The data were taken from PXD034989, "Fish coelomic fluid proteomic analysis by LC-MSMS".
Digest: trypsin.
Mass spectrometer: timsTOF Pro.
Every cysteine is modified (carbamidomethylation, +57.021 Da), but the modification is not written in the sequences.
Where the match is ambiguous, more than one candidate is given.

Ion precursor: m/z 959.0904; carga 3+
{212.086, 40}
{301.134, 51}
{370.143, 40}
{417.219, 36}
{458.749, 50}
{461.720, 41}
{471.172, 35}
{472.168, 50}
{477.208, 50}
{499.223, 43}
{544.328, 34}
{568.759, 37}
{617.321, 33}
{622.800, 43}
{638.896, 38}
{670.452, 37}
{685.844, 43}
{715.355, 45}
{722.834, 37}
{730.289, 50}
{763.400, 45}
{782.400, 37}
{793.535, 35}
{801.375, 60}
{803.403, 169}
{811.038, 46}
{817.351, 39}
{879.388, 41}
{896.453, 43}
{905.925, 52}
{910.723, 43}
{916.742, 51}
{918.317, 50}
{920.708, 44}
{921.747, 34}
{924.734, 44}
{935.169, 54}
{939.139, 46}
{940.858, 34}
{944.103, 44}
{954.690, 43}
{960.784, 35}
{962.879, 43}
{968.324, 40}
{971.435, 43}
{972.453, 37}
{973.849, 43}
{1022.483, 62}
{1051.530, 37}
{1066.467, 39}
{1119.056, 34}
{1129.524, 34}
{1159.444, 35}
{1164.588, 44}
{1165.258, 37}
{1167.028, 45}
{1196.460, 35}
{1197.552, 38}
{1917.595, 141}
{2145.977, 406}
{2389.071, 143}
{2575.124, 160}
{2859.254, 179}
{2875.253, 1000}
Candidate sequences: {"NWGEGWGFMPNGDALVFVDNHDNQR": 0.90}
Modified residues: none
Calculated mass: 2874.2569 Da
Mass error: -2.6 ppm
Share of listed intensity explained: 42%
Bonds covered: 7 of 24
Protein: Alpha-amylase (amy2a, A0A8C9YQW6)
Residues: 311-335
Ions assigned: 417.219 = y3 | 499.223 = y8(2+) | 905.925 = y16(2+) | 971.435 = y17(2+) | 2145.977 = y19 | 2389.071 = y21 | 2575.124 = y23 | 730.289 = b6 | 2875.253 = prec